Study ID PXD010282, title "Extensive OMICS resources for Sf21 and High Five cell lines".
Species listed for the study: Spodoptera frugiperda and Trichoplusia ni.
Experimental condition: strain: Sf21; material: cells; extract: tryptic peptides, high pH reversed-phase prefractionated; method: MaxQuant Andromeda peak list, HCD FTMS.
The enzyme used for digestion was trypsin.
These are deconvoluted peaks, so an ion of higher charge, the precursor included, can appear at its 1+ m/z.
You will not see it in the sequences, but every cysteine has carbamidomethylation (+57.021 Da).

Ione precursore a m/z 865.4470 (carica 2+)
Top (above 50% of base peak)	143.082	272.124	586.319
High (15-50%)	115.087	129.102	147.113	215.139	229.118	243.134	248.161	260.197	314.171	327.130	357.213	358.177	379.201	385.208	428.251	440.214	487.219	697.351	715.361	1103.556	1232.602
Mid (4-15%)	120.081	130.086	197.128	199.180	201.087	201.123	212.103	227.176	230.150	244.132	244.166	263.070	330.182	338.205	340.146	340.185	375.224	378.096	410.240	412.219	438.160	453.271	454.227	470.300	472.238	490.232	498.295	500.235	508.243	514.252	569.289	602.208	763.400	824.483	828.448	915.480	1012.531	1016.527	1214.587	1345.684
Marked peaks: {"147.113": "y1 +K", "260.197": "y2 +I", "375.224": "y3 +D", "586.319": "y5 +PN", "715.361": "y6 +E", "828.448": "y7 +I", "915.480": "y8 +S", "1016.527": "y9 +T", "1103.556": "y10 +S", "1232.602": "y11 +E", "1345.684": "y12 +L", "143.082": "b2 +AA", "272.124": "b3 +E", "385.208": "b4 +I", "498.295": "b5 +L", "129.102": "y1-H2O", "130.086": "y1-NH3", "357.213": "y3-H2O", "472.238": "y4-NH3", "569.289": "y5-NH3", "697.351": "y6-H2O", "1214.587": "y11-H2O", "115.087": "a2", "244.132": "a3", "470.300": "a5", "199.180": "internal-IL-CO", "201.087": "internal-AE", "201.123": "internal-SI", "212.103": "internal-PN", "215.139": "internal-EI-CO", "227.176": "internal-IL", "229.118": "internal-DI", "243.134": "internal-EI", "314.171": "internal-AEI", "327.130": "internal-PND", "340.185": "internal-IEP", "440.214": "internal-PNDI", "454.227": "internal-IEPN"}
Peptide call: AAEILESTSIEPNDIK (very high, 99%)
Chemical formula: C74H124N18O29 | Calculated monoisotopic mass: 1728.8782 Da | Precursor mass error: +0.7 ppm | Bonds covered: 13 of 15 | Measured neutral mass: 1728.879 Da | Order not shown by the fragments: P12-N13